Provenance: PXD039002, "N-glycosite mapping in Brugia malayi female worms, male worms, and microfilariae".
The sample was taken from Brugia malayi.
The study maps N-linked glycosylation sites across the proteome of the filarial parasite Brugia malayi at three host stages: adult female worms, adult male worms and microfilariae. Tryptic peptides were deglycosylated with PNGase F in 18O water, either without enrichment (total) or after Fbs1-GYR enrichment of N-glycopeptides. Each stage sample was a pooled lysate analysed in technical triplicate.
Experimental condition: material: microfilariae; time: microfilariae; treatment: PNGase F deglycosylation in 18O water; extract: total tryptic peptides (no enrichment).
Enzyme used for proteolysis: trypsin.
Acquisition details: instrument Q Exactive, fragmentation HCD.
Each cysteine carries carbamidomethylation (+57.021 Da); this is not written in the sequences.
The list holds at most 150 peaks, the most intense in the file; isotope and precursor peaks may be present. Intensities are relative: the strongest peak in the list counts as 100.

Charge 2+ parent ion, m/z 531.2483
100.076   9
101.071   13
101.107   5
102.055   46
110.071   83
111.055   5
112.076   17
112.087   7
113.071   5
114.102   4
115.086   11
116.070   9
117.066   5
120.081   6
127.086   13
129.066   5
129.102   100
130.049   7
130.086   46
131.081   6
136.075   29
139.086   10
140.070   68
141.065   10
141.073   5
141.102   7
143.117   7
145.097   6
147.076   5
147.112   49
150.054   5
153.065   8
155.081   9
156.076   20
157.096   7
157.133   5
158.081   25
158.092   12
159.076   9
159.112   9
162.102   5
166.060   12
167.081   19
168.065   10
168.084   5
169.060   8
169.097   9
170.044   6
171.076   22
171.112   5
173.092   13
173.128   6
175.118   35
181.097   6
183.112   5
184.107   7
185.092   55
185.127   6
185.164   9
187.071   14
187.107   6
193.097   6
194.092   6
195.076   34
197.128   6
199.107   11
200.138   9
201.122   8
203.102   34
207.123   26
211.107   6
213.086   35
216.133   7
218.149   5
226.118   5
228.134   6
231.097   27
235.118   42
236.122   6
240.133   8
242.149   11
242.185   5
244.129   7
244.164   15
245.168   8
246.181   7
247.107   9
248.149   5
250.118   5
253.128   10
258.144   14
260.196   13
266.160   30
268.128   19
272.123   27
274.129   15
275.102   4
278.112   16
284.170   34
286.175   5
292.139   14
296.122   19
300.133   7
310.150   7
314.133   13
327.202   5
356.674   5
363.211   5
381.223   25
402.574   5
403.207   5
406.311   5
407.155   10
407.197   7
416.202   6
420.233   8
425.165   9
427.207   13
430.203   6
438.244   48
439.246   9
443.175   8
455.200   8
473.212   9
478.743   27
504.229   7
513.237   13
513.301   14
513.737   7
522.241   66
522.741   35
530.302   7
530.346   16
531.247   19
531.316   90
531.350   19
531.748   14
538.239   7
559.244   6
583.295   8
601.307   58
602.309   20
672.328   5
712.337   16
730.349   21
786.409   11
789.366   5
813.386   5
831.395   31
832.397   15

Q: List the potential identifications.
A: ETTEYGPHK, very strong

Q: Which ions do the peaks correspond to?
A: 129.102 [y1-H2O], 110.071 [imm. H], 522.241 [precursor-H2O^2+], 601.307 [y5], 147.112 [y1], 438.244 [y4], 102.055 [a1], 130.086 [y1-NH3], 522.741 [precursor-H2O^2+ M+1], 213.086 [b2-H2O], 284.170 [y2], 203.102 [a2], 831.395 [y7], 266.160 [y2-H2O], 136.075 [imm. Y], 231.097 [b2], 381.223 [y3], 730.349 [y6], 602.309 [y5 M+1], 531.247 [precursor^2+], 712.337 [y6-H2O], 832.397 [y7 M+1], 531.748 [precursor^2+ M+1], 292.139 [internal-GPH], 314.133 [b3-H2O], 439.246 [y4 M+1], 455.200 [internal-YGPH], 420.233 [y4-H2O], 443.175 [b4-H2O], 407.197 [y7-H2O^2+], 416.202 [y7^2+], 101.107 [imm. K], 363.211 [y3-H2O], 356.674 [y6-H2O^2+], 813.386 [y7-H2O]

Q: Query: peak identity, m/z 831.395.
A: Assignment for m/z 831.395: y7, i.e. the last 7 residues (TEYGPHK), charge 1+.